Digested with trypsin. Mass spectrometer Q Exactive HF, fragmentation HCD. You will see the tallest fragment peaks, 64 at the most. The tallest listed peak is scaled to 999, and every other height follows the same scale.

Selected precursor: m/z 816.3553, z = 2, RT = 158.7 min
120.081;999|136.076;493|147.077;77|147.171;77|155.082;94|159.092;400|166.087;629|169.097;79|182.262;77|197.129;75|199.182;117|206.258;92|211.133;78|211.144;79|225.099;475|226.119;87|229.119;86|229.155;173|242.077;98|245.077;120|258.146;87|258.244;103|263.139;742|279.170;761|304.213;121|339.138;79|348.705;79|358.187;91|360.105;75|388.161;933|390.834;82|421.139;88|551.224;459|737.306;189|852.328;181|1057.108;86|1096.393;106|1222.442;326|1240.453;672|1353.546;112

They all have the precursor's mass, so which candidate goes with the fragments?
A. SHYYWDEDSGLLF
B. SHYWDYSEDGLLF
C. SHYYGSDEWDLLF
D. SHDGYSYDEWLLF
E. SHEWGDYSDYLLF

A, that is, SHYYWDEDSGLLF. b and y ion matches: 10 for A, 7 for B, 7 for C, 5 for D and 5 for E.

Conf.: 0.99
Assigned peaks: y1 +F = 166.087 | y2 +L = 279.170 | b2 +SH = 225.099 | b3 +Y = 388.161 | b4 +Y = 551.224 | b5 +W = 737.306 | b6 +D = 852.328 | b8 +ED = 1096.393 | b10 +SG = 1240.453 | b11 +L = 1353.546 | b10-H2O = 1222.442 | internal DE = 245.077 | internal SGL = 258.146 | internal DED = 360.105 | imm F = 120.081 | imm Y = 136.076 | imm W = 159.092